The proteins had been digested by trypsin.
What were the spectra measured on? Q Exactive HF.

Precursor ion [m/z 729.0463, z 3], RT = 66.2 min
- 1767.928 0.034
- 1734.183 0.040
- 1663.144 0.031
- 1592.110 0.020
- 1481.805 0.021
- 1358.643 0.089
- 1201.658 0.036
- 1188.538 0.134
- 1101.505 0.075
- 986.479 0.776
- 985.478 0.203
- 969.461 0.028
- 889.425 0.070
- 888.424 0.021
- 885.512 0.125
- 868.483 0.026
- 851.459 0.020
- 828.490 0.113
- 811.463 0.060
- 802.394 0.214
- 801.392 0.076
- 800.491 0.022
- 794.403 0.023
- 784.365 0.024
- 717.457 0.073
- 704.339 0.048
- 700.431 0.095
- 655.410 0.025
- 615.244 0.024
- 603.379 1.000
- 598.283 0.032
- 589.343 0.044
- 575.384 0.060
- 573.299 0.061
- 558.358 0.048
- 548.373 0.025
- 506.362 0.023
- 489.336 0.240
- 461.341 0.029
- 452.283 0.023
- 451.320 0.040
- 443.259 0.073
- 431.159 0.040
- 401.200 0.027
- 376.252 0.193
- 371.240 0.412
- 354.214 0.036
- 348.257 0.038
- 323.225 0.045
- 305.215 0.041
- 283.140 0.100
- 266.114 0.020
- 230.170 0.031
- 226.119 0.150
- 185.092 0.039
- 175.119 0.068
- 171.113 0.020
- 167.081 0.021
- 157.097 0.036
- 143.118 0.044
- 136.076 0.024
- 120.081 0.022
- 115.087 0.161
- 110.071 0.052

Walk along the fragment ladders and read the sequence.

In neutral form, the 3+ precursor at m/z 729.0463 has a mass of 2184.117 Da.

Reading the y ions from the C-terminus, with water plus a proton (19.018) as the start:
y1 175.119: +156.101 = R
y3 371.240: +196.121 = a gap that may be P + V (this step gives no order)
y5 573.299: +202.059 = a gap that may be A + M, or D + S (this step gives no order)
y6 704.339: +131.040 = M
y7 801.392: +97.053 = P
y8 888.424: +87.032 = S
y9 985.478: +97.054 = P
The gap from the last y ion to the whole peptide (MH+) is 1199.65, which corresponds to a stretch of undetermined residues

b ions in order from the N-terminus, measured from a proton (1.007):
b1 376.252: +375.245 = A with the terminal +304.21
b2 489.336: +113.084 = L/I
b3 603.379: +114.043 = N
b4 700.431: +97.052 = P
b5 828.490: +128.059 = Q
b6 885.512: +57.022 = G
b? 1481.805: +596.293 = a stretch of undetermined residues

Joining the ladders at b 885.512 and y 985.478: 315.14 = a gap that may be E + W (this step gives no order)

Putting the steps together: [+304.2071]-ALNPQG(315.14 Da)PSPM(202.059 Da)(196.121 Da)R. This is not a full sequence. I and L are not distinguished.

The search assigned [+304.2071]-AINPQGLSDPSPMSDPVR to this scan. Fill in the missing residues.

Gap 315.14 -> LSD (315.143)
Gap 202.059 -> SD (202.059)
Gap 196.121 -> PV (196.121)
Calculated mass 2184.117 Da; observed 2184.117 Da.

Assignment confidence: secure
What each peak is:
ion	m/z
y_1	175.119
y_3	371.240
y_5	573.299
y_6	704.339
y_7	801.392
y_7++	401.200
y_8	888.424
y_9	985.478
b_1	376.252
b_2	489.336
b_3	603.379
b_4	700.431
b_5	828.490
b_6	885.512
b_12	1481.805
y_3-NH3	354.214
y_7-NH3	784.365
b_5-NH3	811.463
b_6-NH3	868.483
a_1	348.257
a_2	461.341
a_3	575.384
a_5	800.491
GL-CO internal	143.118
PS-CO internal	157.097
PS-H2O internal	167.081
GL internal	171.113
PS internal	185.092
PQ internal	226.119
PQG internal	283.140
PMSD internal	431.159
PQGLSD internal	598.283
PSPMSD internal	615.244
intact tag	305.215